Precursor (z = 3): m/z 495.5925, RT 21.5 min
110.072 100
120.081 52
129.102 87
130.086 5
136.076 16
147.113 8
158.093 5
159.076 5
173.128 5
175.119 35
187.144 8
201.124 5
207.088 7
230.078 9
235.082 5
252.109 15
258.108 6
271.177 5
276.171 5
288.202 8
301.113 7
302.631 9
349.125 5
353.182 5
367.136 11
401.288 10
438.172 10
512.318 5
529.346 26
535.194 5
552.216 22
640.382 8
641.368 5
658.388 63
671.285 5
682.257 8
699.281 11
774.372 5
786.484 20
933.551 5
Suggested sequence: HNDANFKEQLLR - 0.99
Mods: none
Molecular formula: C64H101N21O20
Precursor mass error: +1.7 ppm
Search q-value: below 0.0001
Order not fixed by the main ion series: H1-N2
Ions assigned: 110.072 Imm-H, 120.081 Imm-F, 158.093 y1-17, 175.119 y1, 230.078 int. ND, 235.082 b2-17, 252.109 b2, 258.108 int. EQ, 271.177 y2-17, 276.171 int. FK, 288.202 y2, 301.113 int. NDA, 349.125 b3-18, 367.136 b3, 401.288 y3, 438.172 b4, 512.318 y4-17, 529.346 y4, 535.194 b5-17, 552.216 b5, 640.382 y5-18, 658.388 y5, 671.285 a6, 682.257 b6-17, 699.281 b6, 786.484 y6, 933.551 y7

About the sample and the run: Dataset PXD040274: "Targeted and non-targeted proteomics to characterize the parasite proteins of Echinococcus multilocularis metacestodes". The sample analysed here came from Echinococcus multilocularis. Sample conditions: material: metacestode vesicle tissue; method: nanoLC C18, Q Exactive, data-dependent label-free. Proteins were proteolysed with trypsin. Tandem mass spectra were obtained by HCD.